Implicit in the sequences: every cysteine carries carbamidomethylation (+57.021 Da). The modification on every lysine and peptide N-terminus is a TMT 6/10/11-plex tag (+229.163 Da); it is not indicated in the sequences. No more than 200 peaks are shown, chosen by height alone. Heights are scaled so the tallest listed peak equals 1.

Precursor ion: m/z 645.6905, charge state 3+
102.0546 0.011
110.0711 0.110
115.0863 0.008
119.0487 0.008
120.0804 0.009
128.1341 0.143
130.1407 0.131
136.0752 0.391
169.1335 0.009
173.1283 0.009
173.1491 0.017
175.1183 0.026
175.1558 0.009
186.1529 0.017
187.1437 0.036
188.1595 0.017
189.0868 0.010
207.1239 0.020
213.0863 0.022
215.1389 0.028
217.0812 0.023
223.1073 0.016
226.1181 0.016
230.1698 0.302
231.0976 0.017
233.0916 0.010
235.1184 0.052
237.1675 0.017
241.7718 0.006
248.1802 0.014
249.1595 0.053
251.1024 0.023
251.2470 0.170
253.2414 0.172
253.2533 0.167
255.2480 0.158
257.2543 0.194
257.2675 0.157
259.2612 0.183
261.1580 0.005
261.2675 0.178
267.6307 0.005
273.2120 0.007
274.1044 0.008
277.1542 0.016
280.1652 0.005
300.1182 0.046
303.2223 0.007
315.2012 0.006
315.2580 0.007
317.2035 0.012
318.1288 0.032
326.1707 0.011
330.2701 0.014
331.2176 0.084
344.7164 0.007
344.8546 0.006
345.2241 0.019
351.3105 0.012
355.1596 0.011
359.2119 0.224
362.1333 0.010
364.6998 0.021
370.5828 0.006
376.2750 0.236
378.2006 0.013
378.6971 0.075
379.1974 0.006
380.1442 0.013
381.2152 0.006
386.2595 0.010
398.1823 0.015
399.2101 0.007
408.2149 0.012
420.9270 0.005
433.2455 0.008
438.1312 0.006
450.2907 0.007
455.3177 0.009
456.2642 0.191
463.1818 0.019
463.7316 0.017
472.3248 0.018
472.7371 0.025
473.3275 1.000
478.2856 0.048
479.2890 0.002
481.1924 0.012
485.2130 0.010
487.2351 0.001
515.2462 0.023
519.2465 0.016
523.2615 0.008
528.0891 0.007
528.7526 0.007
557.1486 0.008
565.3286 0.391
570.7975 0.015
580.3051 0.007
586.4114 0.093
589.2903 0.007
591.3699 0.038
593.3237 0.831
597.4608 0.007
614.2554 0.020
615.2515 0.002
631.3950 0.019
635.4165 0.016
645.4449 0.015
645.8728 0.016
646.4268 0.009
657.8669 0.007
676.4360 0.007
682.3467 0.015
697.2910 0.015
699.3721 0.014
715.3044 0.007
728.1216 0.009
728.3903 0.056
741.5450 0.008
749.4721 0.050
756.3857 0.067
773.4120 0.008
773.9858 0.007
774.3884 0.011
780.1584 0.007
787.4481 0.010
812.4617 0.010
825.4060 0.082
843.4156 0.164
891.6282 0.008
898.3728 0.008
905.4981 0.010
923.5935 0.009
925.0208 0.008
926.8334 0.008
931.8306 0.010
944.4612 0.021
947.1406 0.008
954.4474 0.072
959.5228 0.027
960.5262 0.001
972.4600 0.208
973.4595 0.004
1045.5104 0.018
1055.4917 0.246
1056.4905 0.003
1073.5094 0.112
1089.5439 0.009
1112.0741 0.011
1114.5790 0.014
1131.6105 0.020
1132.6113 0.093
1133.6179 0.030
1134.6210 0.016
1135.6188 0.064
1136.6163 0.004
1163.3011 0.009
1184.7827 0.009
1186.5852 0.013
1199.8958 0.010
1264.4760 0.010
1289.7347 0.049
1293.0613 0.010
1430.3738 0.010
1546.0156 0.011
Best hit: EPHYSETIYIPK
Assignment confidence: 0.99
Modifications: only the fixed ones | Calculated mass: 1934.0555 Da | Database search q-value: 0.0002 | Species: Mytilus galloprovincialis | Precursor neutral mass: 1934.050 Da
Explained peaks:
102.0546,imm. E
110.0711,imm. H
128.1341,reporter
130.1407,reporter
136.0752,imm. Y
187.1437,internal-TI-CO
189.0868,internal-SE-CO
207.1239,internal-PH-CO
213.0863,internal-ET-H2O
215.1389,internal-TI
217.0812,internal-SE
223.1073,internal-YS-CO
230.1698,tag ion
231.0976,internal-ET
233.0916,internal-YS-H2O
235.1184,internal-PH
237.1675,y2++
249.1595,internal-IY-CO
251.1024,internal-YS
277.1542,internal-IY
300.1182,internal-SET-H2O
318.1288,internal-SET
331.2176,a1+
359.2119,b1+
362.1333,internal-YSE-H2O
376.2750,y1+
378.2006,internal-TIY
378.6971,b4++
379.1974,b4++ iso1
380.1442,internal-YSE
398.1823,internal-PHY
455.3177,y2-H2O+
456.2642,b2+
473.3275,y2+
481.1924,internal-YSET
485.2130,internal-PHYS
565.3286,a3+
586.4114,y3+
593.3237,b3+
614.2554,internal-PHYSE
715.3044,internal-PHYSET
728.3903,a4+
749.4721,y4+
756.3857,b4+
825.4060,b5-H2O+
843.4156,b5+
944.4612,a6+
954.4474,b6-H2O+
972.4600,b6+
973.4595,b6+ iso1
1045.5104,a7+
1055.4917,b7-H2O+
1056.4905,b7-H2O+ iso1
1073.5094,b7+
1186.5852,b8+

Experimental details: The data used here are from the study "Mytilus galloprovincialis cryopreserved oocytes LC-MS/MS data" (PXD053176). Origin (species): Mytilus galloprovincialis. Experimental condition: material: oocytes; multiplexed conditions: seawater control, DMSO 1.5 M, ethylene glycol 1.5 M, each cryoprotectant with flash freezing or monitored slow freezing; fraction: 5. Digest: trypsin. MS used: LTQ Orbitrap Elite.